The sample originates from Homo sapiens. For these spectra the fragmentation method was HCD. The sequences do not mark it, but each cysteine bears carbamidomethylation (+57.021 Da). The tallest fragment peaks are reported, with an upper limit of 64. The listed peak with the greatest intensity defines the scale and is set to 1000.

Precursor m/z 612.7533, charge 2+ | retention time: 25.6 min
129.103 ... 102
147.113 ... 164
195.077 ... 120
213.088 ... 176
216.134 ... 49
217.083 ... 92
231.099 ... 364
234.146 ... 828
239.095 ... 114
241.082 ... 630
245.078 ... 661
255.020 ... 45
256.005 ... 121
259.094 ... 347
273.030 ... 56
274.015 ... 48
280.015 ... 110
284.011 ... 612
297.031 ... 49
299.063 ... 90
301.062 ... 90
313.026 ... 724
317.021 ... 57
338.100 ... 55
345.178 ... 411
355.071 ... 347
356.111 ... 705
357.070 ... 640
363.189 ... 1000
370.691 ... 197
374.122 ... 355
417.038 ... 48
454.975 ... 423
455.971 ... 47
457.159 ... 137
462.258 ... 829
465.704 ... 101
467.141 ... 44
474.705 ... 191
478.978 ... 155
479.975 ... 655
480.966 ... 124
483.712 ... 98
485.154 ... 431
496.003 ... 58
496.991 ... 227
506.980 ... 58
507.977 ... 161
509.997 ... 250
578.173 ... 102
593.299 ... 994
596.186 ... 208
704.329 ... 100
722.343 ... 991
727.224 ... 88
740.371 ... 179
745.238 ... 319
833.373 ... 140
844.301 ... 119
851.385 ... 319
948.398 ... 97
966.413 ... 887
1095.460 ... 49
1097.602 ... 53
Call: EEDEEMVESK, probability 99%
Formula: C48H77N11O24S
Mass error: +4.6 ppm
Matched intensity: 62%
Protein's organism: Homo sapiens
Observed mass: 1223.492 Da
Order not fixed by the main ion series: none
Annotation:
129.103 ... 102 "y1-H2O"
147.113 ... 164 "y1"
195.077 ... 120 "?"
213.088 ... 176 "?"
216.134 ... 49 "y2-H2O"
217.083 ... 92 "ES internal"
231.099 ... 364 "a2"
234.146 ... 828 "y2"
239.095 ... 114 "?"
241.082 ... 630 "b2-H2O"
245.078 ... 661 "ED internal"
255.020 ... 45 "?"
256.005 ... 121 "?"
259.094 ... 347 "b2"
273.030 ... 56 "?"
274.015 ... 48 "?"
280.015 ... 110 "?"
284.011 ... 612 "?"
297.031 ... 49 "?"
299.063 ... 90 "?"
301.062 ... 90 "?"
313.026 ... 724 "?"
317.021 ... 57 "?"
338.100 ... 55 "?"
345.178 ... 411 "y3-H2O"
355.071 ... 347 "?"
356.111 ... 705 "b3-H2O"
357.070 ... 640 "?"
363.189 ... 1000 "y3"
370.691 ... 197 "?"
374.122 ... 355 "b3"
417.038 ... 48 "?"
454.975 ... 423 "?"
455.971 ... 47 "?"
457.159 ... 137 "?"
462.258 ... 829 "y4"
465.704 ... 101 "?"
467.141 ... 44 "?"
474.705 ... 191 "y8-H2O++"
478.978 ... 155 "?"
479.975 ... 655 "?"
480.966 ... 124 "?"
483.712 ... 98 "y8++"
485.154 ... 431 "b4-H2O"
496.003 ... 58 "?"
496.991 ... 227 "?"
506.980 ... 58 "?"
507.977 ... 161 "?"
509.997 ... 250 "?"
578.173 ... 102 "?"
593.299 ... 994 "y5"
596.186 ... 208 "?"
704.329 ... 100 "y6-H2O"
722.343 ... 991 "y6"
727.224 ... 88 "?"
740.371 ... 179 "?"
745.238 ... 319 "b6-H2O"
833.373 ... 140 "y7-H2O"
844.301 ... 119 "b7-H2O"
851.385 ... 319 "y7"
948.398 ... 97 "y8-H2O"
966.413 ... 887 "y8"
1095.460 ... 49 "y9"
1097.602 ... 53 "?"